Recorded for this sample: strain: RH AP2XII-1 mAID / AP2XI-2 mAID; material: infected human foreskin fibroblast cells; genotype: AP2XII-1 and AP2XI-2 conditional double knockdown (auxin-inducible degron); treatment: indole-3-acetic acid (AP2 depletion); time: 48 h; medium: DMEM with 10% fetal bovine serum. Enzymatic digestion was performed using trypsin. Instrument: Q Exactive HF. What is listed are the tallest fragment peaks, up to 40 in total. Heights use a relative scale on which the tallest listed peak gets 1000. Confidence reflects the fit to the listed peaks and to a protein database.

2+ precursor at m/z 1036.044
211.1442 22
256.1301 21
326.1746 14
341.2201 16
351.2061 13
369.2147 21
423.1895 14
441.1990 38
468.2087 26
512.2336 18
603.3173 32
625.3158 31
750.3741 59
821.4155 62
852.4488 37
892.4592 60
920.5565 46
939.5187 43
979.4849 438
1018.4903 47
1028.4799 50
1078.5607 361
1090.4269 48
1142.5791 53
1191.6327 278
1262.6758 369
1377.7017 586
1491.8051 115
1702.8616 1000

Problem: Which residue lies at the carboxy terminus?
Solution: Arginine, R.

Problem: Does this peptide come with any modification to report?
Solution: No, nothing to report.

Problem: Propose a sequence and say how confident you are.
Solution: LPASPDIDALVSAAFGELER (high, 99%)

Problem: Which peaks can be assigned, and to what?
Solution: 211.14 b2, 256.13 internal PAS, 341.22 a4, 351.21 b4-H2O, 369.21 b4, 441.20 internal PDID, 468.21 internal PASPD, 512.23 internal PDIDA, 603.32 y5, 625.32 internal PDIDAL, 750.37 y6, 821.42 y7, 892.46 y8, 979.48 y9, 1078.56 y10, 1191.63 y11, 1262.68 y12, 1377.70 y13, 1702.86 y16

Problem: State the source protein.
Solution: Conserved oligomeric Golgi complex subunit 5 helical domain-containing protein (BN1205_000630, A0A125YRR0, Toxoplasma gondii), residues 756 to 775.

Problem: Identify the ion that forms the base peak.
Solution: mz=1702.8616; ion=y16; description=the last 16 residues (PDIDALVSAAFGELER), charge 1+

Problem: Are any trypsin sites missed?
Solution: No, none.